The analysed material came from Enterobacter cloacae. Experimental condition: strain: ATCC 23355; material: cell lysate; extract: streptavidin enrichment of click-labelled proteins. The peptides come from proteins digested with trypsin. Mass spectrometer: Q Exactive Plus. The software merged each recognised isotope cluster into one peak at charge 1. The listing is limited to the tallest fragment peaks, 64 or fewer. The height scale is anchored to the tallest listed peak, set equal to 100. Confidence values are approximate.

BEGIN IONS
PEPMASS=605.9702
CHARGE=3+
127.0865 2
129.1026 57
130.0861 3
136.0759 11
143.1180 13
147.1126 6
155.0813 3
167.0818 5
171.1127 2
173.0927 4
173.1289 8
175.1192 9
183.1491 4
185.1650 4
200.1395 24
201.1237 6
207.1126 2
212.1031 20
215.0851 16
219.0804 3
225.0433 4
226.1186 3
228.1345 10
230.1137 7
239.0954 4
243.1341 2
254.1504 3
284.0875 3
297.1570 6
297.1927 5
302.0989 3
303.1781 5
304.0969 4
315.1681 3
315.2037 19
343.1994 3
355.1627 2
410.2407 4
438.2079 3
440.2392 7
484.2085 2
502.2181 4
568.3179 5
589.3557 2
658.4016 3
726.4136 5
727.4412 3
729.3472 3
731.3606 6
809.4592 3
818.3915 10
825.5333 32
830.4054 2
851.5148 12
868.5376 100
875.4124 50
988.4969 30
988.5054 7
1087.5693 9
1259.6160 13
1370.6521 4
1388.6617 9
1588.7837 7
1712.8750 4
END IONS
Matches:
1. [+57.0215]-VASLEGDVLGSYQHGAR, fairly confident, 85%
Modified residues: carbamidomethylation on the N-terminus | Elemental formula: C77H122N24O27 | Theoretical neutral mass: 1814.8911 Da | Precursor mass error: -1.3 ppm | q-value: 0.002 | Species: Enterobacter cloacae | Residues the ladder does not order: G6-D7, Y12-Q13, G15-A16
What each peak is: [(129.1026, "a1"), (136.0759, "immonium Y"), (143.1180, "int LG-CO"), (171.1127, "int LG"), (173.1289, "int SL-CO"), (175.1192, "y1"), (200.1395, "a2"), (201.1237, "int SL"), (228.1345, "b2"), (243.1341, "int LE"), (284.0875, "int EGD-H2O"), (297.1570, "b3-H2O"), (302.0989, "int EGD"), (303.1781, "y3"), (315.1681, "b3"), (410.2407, "b4-H2O"), (438.2079, "y8^2"), (440.2392, "y4"), (729.3472, "b7"), (731.3606, "y6"), (818.3915, "y7"), (830.4054, "y16^2"), (875.4124, "y8"), (988.4969, "y9"), (1087.5693, "y10"), (1259.6160, "y12"), (1370.6521, "y13-H2O"), (1388.6617, "y13"), (1588.7837, "y15")]